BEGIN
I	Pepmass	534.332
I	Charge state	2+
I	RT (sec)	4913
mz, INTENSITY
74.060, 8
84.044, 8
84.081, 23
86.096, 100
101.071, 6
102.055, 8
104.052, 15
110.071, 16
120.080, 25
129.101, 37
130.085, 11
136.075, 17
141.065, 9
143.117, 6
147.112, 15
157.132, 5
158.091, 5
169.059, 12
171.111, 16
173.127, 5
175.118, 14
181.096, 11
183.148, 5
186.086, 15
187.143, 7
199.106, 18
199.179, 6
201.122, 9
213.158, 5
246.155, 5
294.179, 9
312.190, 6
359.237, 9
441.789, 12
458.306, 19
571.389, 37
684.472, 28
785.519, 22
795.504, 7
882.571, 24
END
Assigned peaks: 175.118 (y1+) | 246.155 (y2+) | 359.237 (y3+) | 458.306 (y4+) | 571.389 (y5+) | 684.472 (y6+) | 785.519 (y7+) | 882.571 (y8+) | 441.789 (y8++) | 186.086 (b2+) | 169.059 (b2-NH3+) | 158.091 (a2+) | 171.111 (int(PT-CO)) | 181.096 (int(PT-H2O)) | 199.106 (int(PT)) | 213.158 (int(LV)) | 294.179 (int(PTI-H2O)) | 312.190 (int(PTI)) | 74.060 (T immonium) | 86.096 (L/I immonium)
Call: ANPTILVIAR
Match confidence: secure, 99%
Mods: none
Chemical formula: C48H86N14O13
Calculated mass: 1066.6499 Da
Share of listed intensity explained: 61%
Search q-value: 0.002
Order not shown by the fragments: A1-N2

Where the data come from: The digestion used trypsin. Mass spectrometer Q Exactive Plus, fragmentation HCD.